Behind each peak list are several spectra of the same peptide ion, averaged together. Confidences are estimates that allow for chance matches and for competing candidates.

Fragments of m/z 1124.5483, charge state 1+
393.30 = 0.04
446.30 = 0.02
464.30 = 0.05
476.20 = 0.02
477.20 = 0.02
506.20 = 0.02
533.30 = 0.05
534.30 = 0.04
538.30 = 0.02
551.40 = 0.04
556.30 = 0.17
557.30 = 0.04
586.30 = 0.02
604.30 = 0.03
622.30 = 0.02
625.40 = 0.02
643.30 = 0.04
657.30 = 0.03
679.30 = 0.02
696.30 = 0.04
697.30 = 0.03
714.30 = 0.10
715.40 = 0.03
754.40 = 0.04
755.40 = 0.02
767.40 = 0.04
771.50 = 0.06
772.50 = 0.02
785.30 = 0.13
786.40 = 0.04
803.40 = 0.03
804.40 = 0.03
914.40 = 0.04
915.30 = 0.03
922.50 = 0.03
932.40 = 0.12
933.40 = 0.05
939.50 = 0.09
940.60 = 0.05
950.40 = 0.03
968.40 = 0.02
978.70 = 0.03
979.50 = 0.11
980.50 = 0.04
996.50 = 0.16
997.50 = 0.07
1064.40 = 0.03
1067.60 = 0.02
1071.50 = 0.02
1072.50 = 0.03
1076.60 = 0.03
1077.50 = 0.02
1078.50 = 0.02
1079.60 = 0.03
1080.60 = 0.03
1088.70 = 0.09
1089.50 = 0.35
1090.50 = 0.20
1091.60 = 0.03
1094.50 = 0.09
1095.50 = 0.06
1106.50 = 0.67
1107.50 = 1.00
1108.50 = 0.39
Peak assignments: 939.50 [y9] | 996.50 [y10 +G] | 979.50 [y10-NH3] | 556.30 [b7-H2O] | 785.30 [b10-H2O] | 932.40 [b11-H2O] | 714.30 [y6 or b9-H2O] | 1106.50 [precursor-H2O] | 1107.50 [precursor-NH3] | 557.30 [b7-H2O isotope] | 786.40 [b10-H2O isotope] | 933.40 [b11-H2O isotope] | 940.60 [y9 isotope] | 980.50 [y10-NH3 isotope] | 997.50 [y10 isotope]
Candidates:
* GAGPAGYSAAFR	0.99
Mods: none
Elemental formula: C50H73N15O15
Share of listed intensity explained: 53%
Species: Escherichia coli

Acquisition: The sample was obtained from Escherichia coli. The method of fragmentation was CID. Fragment masses are of low resolution, good to about 0.5 m/z.